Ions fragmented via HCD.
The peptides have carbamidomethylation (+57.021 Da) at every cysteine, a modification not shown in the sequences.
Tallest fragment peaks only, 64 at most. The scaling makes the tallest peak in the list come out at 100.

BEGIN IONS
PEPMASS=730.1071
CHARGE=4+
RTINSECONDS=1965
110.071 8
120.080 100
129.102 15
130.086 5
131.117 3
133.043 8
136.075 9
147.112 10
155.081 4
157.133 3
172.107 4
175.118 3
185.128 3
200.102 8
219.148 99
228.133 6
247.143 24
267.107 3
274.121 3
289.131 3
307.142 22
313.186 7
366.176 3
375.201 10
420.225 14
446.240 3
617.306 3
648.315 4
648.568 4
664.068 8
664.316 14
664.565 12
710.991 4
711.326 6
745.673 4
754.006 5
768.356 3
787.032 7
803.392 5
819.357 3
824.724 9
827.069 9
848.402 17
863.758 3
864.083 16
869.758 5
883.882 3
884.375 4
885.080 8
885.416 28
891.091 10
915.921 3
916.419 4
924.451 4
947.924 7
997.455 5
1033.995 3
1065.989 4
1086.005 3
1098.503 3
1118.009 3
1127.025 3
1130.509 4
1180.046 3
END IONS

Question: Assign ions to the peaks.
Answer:
- 147.112: y1 +K
- 307.142: y2 +C
- 420.225: y3 +I
- 617.306: y11++
- 819.357: y14++ +ECD
- 883.882: y15++ +E
- 947.924: y16++ +K
- 997.455: y17++ +V
- 1065.989: y18++ +H
- 710.991: y18+++
- 1130.509: y19++ +E
- 754.006: y19+++
- 1180.046: y20++ +V
- 787.032: y20+++
- 824.724: y21+++ +L
- 848.402: y22+++ +A
- 891.091: y23+++ +Q
- 247.143: b2 +FV
- 375.201: b3 +Q
- 446.240: b4 +A
- 129.102: y1-H2O
- 130.086: y1-NH3
- 289.131: y2-H2O
- 915.921: y16-CH4SO++
- 1098.503: y19-CH4SO++
- 219.148: a2
- 155.081: int(GP)
- 157.133: int(AL-CO)
- 172.107: int(QA-CO)
- 185.128: int(AL)
- 200.102: int(QA)
- 228.133: int(VQ)
- 267.107: int(EH)
- 274.121: int(IC)
- 313.186: int(QAL)
- 366.176: int(VEH)
- 110.071: imm H
- 120.080: imm F
- 133.043: imm C(cam)
- 711.326: y18+++ isotope
- 916.419: y16-CH4SO++ isotope

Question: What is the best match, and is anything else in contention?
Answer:
#1 FVQALVEHVKEECDRLGPGM(ox)ADICK (0.99)

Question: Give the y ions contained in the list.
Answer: y1, y2, y3, y11, y14, y15, y16, y17, y18, y19, y20, y21, y22 and y23.